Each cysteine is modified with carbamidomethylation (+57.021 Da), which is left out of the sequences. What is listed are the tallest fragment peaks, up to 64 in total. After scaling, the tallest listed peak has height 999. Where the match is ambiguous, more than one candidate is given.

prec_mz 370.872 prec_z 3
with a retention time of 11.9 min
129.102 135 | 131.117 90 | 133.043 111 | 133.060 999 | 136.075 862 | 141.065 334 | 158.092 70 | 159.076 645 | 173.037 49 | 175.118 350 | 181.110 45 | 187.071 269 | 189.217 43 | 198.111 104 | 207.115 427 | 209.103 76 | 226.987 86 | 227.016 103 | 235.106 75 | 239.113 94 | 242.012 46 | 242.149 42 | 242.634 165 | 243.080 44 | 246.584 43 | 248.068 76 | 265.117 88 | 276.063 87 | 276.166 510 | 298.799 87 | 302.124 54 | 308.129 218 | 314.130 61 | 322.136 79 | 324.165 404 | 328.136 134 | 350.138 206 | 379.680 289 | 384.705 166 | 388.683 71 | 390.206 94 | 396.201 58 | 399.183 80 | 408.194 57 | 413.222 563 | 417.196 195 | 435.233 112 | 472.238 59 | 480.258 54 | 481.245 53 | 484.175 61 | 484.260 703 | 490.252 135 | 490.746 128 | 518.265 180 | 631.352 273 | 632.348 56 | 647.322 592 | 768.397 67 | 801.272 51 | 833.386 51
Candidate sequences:
1. LQTHLQSQR (confidence 0.99)
Mods: none | Formula: C46H79N17O15 | Intensity explained: 15% | Bond coverage: 6 of 8
Fragment ions: 158.092 y1-NH3; 175.118 y1; 242.149 b2; 384.705 y6++; 390.206 y3; 396.201 b7-NH3++; 435.233 y7++; 480.258 b4; 490.252 y8-H2O++; 490.746 y8-NH3++; 518.265 y4; 631.352 y5; 768.397 y6

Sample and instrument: Taxonomy: Homo sapiens. Conditions of this sample: treatment: bait: KAT6A-TIF2 fusion. The protein sample was treated with trypsin for digestion. The spectra come from Orbitrap Exploris 480, and fragmentation was by HCD.